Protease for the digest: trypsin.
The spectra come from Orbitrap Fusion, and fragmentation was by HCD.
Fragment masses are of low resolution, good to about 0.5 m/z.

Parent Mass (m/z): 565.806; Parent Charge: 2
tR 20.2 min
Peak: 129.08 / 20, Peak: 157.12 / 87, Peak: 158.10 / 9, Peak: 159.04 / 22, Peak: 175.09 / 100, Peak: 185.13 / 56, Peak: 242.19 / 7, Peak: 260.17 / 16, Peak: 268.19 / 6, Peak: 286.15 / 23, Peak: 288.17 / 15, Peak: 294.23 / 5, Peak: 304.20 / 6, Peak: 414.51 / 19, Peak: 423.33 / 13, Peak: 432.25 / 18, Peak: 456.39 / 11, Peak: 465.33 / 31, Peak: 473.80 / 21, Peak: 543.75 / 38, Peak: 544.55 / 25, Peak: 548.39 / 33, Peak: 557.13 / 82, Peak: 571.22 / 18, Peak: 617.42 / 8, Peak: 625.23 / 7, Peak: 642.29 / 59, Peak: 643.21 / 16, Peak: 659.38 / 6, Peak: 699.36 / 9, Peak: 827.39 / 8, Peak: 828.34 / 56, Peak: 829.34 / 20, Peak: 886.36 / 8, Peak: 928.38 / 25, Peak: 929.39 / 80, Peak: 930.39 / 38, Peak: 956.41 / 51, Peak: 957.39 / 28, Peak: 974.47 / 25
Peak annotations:
| m/z | ion |
|---|---|
| 157.12 | a2 or y1-H2O |
| 159.04 | imm W |
| 175.09 | y1 |
| 185.13 | b2 |
| 268.19 | b3-H2O |
| 286.15 | b3 |
| 304.20 | y2 |
| 423.33 | y6(2+) |
| 432.25 | y3 |
| 473.80 | y7(2+) |
| 557.13 | p-H2O(2+) |
| 571.22 | y4-NH3 |
| 642.29 | y5-NH3 |
| 643.21 | y5-NH3 iso1 |
| 659.38 | y5 |
| 699.36 | b6 |
| 956.41 | b8 |
| 957.39 | b8 iso1 |
Assignment: ALTWARQER (99%)
Molecular formula: C49H79N17O14 | Cleavages seen: 6 of 8 | Measured neutral mass: 1129.597 Da